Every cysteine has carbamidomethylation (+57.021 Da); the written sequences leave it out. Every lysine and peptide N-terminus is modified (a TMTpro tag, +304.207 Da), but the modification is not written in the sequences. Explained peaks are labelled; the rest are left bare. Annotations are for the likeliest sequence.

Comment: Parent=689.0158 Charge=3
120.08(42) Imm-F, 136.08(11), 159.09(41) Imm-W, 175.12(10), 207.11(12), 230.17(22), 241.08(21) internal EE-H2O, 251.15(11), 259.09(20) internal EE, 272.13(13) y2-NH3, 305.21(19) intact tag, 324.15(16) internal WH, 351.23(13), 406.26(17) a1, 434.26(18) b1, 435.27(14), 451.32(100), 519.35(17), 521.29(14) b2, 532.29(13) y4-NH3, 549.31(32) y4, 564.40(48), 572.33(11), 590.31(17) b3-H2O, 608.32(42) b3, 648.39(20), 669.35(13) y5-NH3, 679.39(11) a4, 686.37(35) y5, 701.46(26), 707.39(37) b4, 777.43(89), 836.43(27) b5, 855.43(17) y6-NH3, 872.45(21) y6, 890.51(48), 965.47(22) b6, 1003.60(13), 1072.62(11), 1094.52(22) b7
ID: ESSVEEEVWHFLRN (99%)
Error: +0.9 ppm
Matched intensity: 53%
Bonds covered: 10 of 13
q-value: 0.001
Neutral mass: 2064.026 Da

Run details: Biological source: Rattus norvegicus. Experimental condition: material: whole brain. enzyme=trypsin. Acquisition: HCD on Orbitrap Fusion.